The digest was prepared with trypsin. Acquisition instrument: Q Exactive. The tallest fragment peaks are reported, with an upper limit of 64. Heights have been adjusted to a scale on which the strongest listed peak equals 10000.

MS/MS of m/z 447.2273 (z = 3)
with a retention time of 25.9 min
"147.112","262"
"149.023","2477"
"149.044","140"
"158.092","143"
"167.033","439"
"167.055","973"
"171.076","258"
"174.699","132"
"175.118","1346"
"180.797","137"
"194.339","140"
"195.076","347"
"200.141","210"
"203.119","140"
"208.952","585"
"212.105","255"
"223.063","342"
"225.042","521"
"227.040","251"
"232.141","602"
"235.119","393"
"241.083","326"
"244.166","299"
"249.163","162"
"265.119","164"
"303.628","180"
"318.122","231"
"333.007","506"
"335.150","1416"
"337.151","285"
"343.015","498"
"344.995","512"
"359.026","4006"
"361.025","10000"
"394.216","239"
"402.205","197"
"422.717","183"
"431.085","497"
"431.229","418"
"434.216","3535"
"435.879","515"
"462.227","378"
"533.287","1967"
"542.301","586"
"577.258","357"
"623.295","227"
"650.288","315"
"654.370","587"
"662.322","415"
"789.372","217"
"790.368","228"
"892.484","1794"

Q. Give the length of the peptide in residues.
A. 10 residues in total.

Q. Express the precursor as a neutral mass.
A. 1338.660 Da, the result of (m/z minus 1.00728) times 3.

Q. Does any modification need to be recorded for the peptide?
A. Yes. Reportable: carbamidomethylation on C9.

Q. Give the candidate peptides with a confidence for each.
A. {"KKYEEEVVC[+57.0215]R": "99%"}

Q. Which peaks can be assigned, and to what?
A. y(1)-NH3 (158.092) | y(1) (175.118) | y(2)-NH3 (318.122) | y(2) (335.150) | y(3) (434.216) | y(4) (533.287) | y(5) (662.322) | b(6)-H2O (789.372) | b(6)-NH3 (790.368)